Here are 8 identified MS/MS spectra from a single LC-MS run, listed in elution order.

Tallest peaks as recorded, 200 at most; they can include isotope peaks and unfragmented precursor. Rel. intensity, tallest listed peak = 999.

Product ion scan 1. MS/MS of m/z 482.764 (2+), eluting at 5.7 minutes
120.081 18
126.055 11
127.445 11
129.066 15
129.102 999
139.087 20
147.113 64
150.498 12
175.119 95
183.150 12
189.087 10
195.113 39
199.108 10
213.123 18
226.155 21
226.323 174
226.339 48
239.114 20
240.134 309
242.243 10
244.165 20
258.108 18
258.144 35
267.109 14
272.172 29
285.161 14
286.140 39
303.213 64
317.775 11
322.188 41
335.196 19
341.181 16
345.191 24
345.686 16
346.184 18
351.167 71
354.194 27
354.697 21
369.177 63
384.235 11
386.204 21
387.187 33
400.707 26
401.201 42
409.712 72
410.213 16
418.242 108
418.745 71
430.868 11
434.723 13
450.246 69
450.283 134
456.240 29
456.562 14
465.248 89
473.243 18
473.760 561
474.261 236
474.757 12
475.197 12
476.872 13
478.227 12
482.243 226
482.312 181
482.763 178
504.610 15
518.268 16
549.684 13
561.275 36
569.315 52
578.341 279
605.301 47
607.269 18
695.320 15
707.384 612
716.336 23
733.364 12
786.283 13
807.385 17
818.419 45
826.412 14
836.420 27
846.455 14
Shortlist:
1. EKEQFRK 99%
Explained intensity: 69%
Peak assignments: immonium F (120.081), y1-H2O (129.102), y1 (147.113), b2-H2O (240.134), EQ internal (258.108), b2 (258.144), y2 (303.213), y5-H2O 2+ (345.191), y5-NH3 2+ (345.686), y5 2+ (354.194), y5 2+ 13C (354.697), b3-H2O (369.177), KEQ internal (386.204), b3 (387.187), b6-H2O 2+ (400.707), b6-NH3 2+ (401.201), b6 2+ (409.712), b6 2+ 13C (410.213), y6 2+ (418.242), y6 2+ 13C (418.745), y3 (450.283), prec-H2O 2+ (473.760), prec-H2O 2+ 13C (474.261), prec 2+ (482.763), EQFR internal (561.275), y4 (578.341), y5 (707.384), b6 (818.419)
Likely interfering peptide: RQVQGM(ox)QSSQQR (3+), giving y1 (175.119), b3 (384.235), y4 (518.268), b5 (569.315), y5 (605.301), y6 (733.364)

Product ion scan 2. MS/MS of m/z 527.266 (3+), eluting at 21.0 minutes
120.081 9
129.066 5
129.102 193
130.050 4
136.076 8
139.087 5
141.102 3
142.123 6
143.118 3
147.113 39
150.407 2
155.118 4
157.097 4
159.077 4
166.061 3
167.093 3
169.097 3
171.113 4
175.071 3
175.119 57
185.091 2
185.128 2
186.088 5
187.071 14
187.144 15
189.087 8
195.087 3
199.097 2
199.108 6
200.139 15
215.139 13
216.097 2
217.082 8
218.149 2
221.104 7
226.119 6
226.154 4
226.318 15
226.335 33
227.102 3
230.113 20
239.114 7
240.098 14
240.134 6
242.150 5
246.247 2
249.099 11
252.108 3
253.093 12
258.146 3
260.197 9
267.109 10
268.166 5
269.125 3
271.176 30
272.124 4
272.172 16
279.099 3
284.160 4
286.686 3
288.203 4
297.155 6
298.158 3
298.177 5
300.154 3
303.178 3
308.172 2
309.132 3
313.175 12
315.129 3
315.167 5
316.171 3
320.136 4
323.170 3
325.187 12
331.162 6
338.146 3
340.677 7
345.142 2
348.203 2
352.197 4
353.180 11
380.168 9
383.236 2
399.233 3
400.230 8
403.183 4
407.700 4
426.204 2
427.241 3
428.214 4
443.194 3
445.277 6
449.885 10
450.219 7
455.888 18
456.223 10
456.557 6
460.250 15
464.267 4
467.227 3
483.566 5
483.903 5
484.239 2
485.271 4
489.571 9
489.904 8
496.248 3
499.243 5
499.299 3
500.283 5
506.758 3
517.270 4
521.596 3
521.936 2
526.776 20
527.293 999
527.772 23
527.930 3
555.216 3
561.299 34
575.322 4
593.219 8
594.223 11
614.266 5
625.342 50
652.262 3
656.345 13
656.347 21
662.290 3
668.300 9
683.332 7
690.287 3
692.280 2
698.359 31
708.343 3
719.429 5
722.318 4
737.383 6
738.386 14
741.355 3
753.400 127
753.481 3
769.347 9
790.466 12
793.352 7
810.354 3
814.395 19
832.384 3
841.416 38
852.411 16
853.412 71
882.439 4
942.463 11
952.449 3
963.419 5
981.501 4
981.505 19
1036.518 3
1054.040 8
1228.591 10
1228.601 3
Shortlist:
1. LTHDTSNIHTSTPR 99%
Explained intensity: 11%
Peak assignments: y1 (175.119), a2 (187.144), b2 (215.139), y2 (272.172), y6-H2O 2+ (340.677), b3 (352.197), y12 3+ (455.888), y12 3+ 13C (456.223), y12 3+ 13C2 (456.557), y4 (460.250), b4 (467.227), y13 3+ (489.571), y13 3+ 13C (489.904), y9 2+ (506.758), prec-NH3 3+ (521.596), prec-NH3 3+ 13C (521.936), y5 (561.299), y12 2+ (683.332), y6 (698.359), a7 (741.355), b7 (769.347), b8 (882.439), y11 (1228.591)

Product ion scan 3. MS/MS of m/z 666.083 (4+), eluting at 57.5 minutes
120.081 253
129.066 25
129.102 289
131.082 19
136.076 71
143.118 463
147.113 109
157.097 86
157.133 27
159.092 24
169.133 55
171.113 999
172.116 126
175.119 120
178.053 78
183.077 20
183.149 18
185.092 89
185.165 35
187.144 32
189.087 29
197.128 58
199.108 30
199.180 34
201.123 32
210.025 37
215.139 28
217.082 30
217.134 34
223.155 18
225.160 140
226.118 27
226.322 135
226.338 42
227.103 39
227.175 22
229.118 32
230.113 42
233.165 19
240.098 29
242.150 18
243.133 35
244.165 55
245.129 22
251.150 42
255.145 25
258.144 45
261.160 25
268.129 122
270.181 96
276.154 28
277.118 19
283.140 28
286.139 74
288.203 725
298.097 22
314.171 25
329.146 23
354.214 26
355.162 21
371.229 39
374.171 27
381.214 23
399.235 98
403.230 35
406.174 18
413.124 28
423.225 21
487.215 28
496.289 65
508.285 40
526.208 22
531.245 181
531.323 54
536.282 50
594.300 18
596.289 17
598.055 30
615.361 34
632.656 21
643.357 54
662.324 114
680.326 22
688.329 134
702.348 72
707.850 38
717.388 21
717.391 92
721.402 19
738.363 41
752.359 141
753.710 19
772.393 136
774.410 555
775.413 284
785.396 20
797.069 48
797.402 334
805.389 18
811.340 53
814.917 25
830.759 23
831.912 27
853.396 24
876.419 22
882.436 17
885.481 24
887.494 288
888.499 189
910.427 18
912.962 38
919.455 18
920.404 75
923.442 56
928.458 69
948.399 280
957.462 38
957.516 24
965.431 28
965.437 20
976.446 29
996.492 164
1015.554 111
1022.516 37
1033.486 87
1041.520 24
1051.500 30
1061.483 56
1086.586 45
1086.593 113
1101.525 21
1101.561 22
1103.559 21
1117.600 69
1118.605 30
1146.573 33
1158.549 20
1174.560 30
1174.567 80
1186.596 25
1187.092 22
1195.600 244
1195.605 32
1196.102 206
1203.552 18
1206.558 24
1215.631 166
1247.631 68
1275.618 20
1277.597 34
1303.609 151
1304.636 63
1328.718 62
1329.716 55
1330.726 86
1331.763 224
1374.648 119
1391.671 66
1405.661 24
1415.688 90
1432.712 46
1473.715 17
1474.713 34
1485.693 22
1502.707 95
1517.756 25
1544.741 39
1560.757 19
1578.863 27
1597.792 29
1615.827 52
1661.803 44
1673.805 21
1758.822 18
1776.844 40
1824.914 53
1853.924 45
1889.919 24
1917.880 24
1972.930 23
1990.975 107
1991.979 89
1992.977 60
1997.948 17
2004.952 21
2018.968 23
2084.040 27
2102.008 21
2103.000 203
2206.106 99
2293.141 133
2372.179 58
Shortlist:
1. KVGNPFELDTQQGPQVDKEQFEK 90%
Explained intensity: 14%
Peak assignments: immonium F (120.081), y1-H2O (129.102), y1 (147.113), y2-H2O (258.144), y2 (276.154), b4 (399.235), y3 (423.225), b5 (496.289), a6 (615.361), b6 (643.357), y5-H2O (662.324), y5 (680.326), b13 2+ (707.850), b7 (772.393), b8 (885.481), y7 (923.442), y8 (1022.516), b10 (1101.561), y10 (1247.631), y11 (1304.636), y12-NH3 (1415.688), y12 (1432.712), y13 (1560.757), y14 (1661.803), y15-H2O (1758.822), y15 (1776.844), b17 (1853.924), y16 (1889.919), y17 (2018.968)

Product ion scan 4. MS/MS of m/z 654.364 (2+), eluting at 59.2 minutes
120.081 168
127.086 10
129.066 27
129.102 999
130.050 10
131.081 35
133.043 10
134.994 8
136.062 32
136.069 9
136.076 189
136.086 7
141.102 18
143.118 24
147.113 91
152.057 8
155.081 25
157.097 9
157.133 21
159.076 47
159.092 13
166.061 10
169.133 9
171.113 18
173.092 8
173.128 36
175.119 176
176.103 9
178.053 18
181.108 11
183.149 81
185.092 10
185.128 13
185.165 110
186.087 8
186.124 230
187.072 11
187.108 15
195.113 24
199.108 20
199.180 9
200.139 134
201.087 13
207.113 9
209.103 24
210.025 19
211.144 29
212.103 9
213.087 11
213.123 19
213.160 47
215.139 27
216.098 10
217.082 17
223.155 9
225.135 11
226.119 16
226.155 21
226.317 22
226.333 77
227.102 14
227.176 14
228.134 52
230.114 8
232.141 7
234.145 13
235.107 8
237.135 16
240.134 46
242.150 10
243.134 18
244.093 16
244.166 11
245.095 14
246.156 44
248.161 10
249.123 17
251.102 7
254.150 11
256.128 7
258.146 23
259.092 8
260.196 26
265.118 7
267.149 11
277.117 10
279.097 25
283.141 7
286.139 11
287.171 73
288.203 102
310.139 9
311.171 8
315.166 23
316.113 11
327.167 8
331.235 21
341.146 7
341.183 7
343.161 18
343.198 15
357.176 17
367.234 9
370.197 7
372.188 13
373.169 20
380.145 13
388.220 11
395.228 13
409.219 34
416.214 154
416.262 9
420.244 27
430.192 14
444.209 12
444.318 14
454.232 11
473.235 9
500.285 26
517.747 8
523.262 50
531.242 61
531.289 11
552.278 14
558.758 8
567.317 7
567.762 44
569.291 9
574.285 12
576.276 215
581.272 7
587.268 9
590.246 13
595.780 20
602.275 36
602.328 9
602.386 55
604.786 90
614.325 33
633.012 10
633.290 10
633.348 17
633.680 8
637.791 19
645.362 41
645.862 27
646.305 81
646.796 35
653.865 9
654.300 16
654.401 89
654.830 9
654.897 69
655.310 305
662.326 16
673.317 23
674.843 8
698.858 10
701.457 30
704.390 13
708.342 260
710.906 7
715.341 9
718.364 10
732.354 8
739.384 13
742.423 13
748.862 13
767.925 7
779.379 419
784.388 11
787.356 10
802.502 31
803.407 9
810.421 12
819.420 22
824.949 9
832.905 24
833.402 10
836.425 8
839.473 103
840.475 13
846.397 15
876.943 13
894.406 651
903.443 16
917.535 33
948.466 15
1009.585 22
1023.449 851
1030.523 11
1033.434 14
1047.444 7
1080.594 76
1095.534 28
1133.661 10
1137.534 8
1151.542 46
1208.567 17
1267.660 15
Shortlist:
1. QVYDTVGTIALK 90%
Explained intensity: 21%
Peak assignments: y1-H2O (129.102), immonium Y (136.076), y1 (147.113), a2 (200.139), b2 (228.134), y2 (260.196), y3 (331.235), y4 (444.318), b5-NH3 (590.246), y6 (602.386), prec-H2O 2+ (645.362), prec-H2O 2+ 13C (645.862), y7 (701.457), y8 (802.502), b8-H2O (846.397), y9 (917.535), b10-H2O (1030.523), y10 (1080.594)
Likely interfering peptide: PLENLEEEGLPKNPDLR (3+), giving y1 (175.119), b2 (211.144), y2 (288.203), b4 (454.232), y4 (500.285), b5 (567.317), y5 (614.325), y6 (742.423), y7 (839.473), y9 (1009.585), y11 (1267.660)

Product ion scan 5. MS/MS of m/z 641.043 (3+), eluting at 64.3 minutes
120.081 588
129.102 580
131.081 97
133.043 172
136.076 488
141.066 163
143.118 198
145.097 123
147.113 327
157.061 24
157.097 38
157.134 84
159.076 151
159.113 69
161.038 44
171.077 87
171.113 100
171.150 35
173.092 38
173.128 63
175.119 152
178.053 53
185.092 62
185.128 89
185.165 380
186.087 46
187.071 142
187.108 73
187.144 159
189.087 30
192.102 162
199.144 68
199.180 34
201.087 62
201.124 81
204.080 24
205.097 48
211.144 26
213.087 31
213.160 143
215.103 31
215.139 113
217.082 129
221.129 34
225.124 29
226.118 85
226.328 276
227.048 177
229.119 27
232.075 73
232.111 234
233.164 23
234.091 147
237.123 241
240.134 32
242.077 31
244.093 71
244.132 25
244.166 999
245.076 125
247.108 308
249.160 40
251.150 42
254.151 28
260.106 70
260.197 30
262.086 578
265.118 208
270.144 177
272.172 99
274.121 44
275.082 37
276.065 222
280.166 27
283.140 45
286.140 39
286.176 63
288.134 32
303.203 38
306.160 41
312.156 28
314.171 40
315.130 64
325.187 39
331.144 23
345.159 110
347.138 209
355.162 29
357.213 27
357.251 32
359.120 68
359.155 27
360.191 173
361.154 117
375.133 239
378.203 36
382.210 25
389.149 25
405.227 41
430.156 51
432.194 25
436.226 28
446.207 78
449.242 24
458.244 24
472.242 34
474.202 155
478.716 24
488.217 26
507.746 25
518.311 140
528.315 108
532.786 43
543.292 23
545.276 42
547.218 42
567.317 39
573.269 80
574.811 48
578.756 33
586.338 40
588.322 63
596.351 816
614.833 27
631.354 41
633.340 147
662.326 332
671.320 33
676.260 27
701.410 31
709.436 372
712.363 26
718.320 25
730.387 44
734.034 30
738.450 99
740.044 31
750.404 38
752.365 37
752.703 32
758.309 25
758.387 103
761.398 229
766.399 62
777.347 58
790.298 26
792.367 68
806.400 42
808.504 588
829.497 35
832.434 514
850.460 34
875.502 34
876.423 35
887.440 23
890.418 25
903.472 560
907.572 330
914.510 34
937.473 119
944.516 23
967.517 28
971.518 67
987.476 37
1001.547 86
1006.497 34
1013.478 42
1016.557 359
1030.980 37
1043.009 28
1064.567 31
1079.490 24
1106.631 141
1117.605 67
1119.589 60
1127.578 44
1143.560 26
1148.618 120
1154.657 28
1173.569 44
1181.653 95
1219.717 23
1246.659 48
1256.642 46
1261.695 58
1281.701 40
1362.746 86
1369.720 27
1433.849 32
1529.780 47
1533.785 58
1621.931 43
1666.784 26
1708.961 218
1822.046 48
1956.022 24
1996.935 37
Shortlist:
1. VLSSTTLLPRDPLPQGVK 90%
Explained intensity: 11%
Peak assignments: y1-H2O (129.102), y1 (147.113), a2 (185.165), b2 (213.160), y3-NH3 (286.176), y3 (303.203), y5 (528.315), y7 (738.450), y10 (1106.631), y11 (1219.717), y13 (1433.849), y15 (1621.931), y16 (1708.961), y17 (1822.046)
Likely interfering peptide: YTLAAQDLVMR (2+), giving y1 (175.119), b2 (265.118), y2 (306.160), b3 (378.203), y3 (405.227), b4 (449.242), y4 (518.311), y5 (633.340), y6 (761.398), y7 (832.434), y8 (903.472), y9 (1016.557), y10 (1117.605)

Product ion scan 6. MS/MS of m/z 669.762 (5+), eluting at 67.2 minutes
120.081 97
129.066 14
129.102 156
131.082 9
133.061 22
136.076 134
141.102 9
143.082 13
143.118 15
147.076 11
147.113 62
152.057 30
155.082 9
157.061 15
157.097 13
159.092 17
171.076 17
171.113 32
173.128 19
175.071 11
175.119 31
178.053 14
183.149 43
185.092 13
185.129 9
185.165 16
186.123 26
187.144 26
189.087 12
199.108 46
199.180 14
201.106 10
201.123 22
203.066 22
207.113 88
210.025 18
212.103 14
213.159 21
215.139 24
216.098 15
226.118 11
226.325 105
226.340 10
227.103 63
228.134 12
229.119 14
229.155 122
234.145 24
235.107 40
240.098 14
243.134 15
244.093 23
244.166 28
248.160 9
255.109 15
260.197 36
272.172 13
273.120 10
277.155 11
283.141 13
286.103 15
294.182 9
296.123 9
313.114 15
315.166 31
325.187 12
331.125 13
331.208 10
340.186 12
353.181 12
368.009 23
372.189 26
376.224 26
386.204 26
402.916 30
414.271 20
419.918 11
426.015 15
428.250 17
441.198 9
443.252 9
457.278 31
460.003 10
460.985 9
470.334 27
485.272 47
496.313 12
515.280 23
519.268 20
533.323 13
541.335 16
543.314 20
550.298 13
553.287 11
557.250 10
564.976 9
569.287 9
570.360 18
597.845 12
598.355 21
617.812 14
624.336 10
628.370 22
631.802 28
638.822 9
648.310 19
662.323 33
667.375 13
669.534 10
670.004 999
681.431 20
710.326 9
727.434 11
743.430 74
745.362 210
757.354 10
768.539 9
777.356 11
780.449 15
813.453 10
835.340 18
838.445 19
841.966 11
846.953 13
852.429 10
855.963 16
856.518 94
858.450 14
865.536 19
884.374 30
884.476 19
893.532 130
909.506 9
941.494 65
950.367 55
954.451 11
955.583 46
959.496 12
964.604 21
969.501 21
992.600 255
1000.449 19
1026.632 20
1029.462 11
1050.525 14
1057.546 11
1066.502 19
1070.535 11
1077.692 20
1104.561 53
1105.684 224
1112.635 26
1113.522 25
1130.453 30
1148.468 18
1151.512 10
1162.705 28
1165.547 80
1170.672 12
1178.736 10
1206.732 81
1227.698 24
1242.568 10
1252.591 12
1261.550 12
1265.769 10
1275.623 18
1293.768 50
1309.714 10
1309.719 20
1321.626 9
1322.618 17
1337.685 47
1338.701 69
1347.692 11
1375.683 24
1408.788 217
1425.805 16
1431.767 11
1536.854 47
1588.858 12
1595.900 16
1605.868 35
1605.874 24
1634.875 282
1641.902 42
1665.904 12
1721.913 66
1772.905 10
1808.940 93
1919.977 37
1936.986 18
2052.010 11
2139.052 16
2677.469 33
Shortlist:
1. RRPTPATLVLTSDQSSPEVDEDRIPNPLLK 99%
Explained intensity: 30%
Peak assignments: y1-H2O (129.102), y1 (147.113), y3 2+ (187.144), y2 (260.197), SDQ-H2O internal (313.114), IPN internal (325.187), SDQ internal (331.125), b11 3+ (402.916), PEVD internal (441.198), y4 (470.334), y9 2+ (533.323), y10 2+ (597.845), y6 (681.431), b7 (780.449), b16-H2O 2+ (846.953), b16 2+ (855.963), a8 (865.536), b8 (893.532), a9 (964.604), b9 (992.600), a10 (1077.692), b10 (1105.684), a11 (1178.736), b11 (1206.732), a12 (1265.769), b12 (1293.768), y11 (1309.719), b13 (1408.788), b14 (1536.854), b15-H2O (1605.874), y14 (1634.875), y15 (1721.913), y16 (1808.940), b18-NH3 (1919.977), y18 (2052.010), y19 (2139.052)
Likely interfering peptide: DRGPMYDDPTLPEGWTR (3+), giving y1 (175.119), y4 (519.268), b5 (557.250), y5 (648.310), y6 (745.362), b7 (835.340), y7 (858.450), b8 (950.367), y8 (959.496), b10 (1148.468), b11 (1261.550)

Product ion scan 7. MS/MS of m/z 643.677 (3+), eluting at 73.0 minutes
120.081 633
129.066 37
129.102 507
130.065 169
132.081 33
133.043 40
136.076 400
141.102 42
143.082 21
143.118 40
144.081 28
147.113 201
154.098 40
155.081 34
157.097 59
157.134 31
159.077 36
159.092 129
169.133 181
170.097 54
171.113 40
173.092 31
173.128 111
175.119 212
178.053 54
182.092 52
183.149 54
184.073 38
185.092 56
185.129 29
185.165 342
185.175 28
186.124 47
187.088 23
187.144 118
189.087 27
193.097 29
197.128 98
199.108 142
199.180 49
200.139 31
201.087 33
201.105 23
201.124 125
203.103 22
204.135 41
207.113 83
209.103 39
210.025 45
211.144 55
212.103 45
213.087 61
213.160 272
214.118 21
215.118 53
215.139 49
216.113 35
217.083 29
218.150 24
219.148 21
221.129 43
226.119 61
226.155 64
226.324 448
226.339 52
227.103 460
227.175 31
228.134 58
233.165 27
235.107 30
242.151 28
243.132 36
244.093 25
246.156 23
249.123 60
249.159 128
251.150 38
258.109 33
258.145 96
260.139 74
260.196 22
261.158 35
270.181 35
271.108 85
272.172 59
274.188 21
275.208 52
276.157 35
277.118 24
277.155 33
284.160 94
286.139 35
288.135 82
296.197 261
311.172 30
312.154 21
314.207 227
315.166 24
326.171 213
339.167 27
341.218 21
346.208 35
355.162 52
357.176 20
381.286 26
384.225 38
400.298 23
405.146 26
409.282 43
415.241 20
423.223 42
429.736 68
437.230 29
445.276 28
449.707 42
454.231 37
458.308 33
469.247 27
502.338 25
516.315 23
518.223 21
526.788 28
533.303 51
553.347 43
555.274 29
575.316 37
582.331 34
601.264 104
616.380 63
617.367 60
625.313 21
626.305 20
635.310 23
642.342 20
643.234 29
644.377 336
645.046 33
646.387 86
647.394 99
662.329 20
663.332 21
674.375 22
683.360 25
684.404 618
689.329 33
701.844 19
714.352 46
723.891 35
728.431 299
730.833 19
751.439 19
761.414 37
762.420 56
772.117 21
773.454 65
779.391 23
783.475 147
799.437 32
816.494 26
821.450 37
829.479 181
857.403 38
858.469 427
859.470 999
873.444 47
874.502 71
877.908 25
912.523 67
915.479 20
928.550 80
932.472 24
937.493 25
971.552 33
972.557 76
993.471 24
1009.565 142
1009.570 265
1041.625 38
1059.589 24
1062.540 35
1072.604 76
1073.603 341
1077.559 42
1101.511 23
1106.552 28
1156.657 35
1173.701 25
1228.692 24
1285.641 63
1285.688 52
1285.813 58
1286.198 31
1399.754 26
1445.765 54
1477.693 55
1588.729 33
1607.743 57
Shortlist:
1. WTPVSMADLVTPEQVKK 90%
Explained intensity: 12%
Peak assignments: y1-H2O (129.102), y1 (147.113), immonium W (159.092), a2 (260.139), y2 (275.208), b2 (288.135), y7 2+ (415.241), y4 (502.338), y6 (728.431), y15 2+ (821.450), y7 (829.479), y8 (928.550), y9 (1041.625), y10 (1156.657), y13 (1445.765)
Likely interfering peptide: LVTLPDITSVAR (2+), giving y1 (175.119), b2 (213.160), y2 (246.156), b3 (314.207), y5 (533.303), y6 (646.387), y7 (761.414), y8 (858.469), y9 (971.552), y10 (1072.604)

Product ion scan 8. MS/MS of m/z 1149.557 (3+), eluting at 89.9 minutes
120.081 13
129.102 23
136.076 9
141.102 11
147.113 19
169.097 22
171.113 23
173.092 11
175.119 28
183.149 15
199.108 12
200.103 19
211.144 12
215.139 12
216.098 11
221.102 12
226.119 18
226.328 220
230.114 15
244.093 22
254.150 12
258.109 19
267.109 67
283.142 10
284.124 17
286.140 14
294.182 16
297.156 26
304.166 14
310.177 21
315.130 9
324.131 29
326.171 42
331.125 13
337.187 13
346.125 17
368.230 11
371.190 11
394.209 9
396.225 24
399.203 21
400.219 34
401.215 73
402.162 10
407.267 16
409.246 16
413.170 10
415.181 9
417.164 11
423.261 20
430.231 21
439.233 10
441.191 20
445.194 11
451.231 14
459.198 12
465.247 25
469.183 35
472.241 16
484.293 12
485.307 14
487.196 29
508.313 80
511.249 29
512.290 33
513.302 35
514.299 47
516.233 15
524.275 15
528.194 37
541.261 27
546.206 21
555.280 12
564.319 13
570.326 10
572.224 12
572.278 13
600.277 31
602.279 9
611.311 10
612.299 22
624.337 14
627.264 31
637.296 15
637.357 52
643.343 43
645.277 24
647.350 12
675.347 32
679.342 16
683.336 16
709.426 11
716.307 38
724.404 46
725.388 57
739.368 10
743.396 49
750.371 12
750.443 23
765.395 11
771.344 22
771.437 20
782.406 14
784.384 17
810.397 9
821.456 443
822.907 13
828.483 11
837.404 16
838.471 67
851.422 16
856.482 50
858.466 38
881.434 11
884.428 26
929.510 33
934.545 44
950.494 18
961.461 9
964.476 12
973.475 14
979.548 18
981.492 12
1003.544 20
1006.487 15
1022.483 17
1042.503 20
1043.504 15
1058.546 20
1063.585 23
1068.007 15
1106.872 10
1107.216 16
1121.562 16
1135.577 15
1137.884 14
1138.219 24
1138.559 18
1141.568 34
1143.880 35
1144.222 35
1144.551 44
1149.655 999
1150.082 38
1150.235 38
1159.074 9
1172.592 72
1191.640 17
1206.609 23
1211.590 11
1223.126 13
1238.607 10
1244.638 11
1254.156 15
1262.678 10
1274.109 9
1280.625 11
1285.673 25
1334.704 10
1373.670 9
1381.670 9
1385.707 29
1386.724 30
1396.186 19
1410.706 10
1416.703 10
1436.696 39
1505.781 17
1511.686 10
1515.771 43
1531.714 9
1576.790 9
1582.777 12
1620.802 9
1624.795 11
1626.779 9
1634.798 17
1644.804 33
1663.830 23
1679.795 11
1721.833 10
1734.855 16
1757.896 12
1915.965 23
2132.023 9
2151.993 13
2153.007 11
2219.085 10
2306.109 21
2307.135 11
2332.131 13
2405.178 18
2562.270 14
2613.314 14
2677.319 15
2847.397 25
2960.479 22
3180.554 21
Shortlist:
1. EHGYLGNLSAVSSSEGTIEETLNEASKELPER 99%
Explained intensity: 21%
Peak assignments: immonium Y (136.076), y1 (175.119), b2 (267.109), y2 (304.166), NEA internal (315.130), b3 (324.131), y3 (401.215), NEAS internal (402.162), a4 (459.198), b4-H2O (469.183), b4 (487.196), y4 (514.299), b5 (600.277), y5 (643.343), b7 (771.344), y6 (771.437), y14 2+ (822.907), y7 (858.466), b8 (884.428), y8 (929.510), b10 (1042.503), b10 13C (1043.504), y9 (1058.546), b11 (1141.568), prec-NH3 3+ (1143.880), prec-NH3 3+ 13C (1144.222), prec-NH3 3+ 13C2 (1144.551), y10 (1172.592), y23 2+ (1238.607), y11 (1285.673), y12 (1386.724), y13 (1515.771), b15 (1531.714), y14-H2O (1626.779), y14 (1644.804), y15 (1757.896), y17 (1915.965), y19 (2132.023), y20 (2219.085), y21 (2306.109), y22 (2405.178), y27 (2847.397), y28 (2960.479), y30 (3180.554)

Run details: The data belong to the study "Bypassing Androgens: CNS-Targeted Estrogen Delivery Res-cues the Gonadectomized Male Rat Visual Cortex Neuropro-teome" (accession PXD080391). Source organism: Rattus norvegicus. Experimental condition: strain: Brown Norway; material: visual cortex. Proteins were subjected to digestion with trypsin. Instrument used: Orbitrap Exploris 480.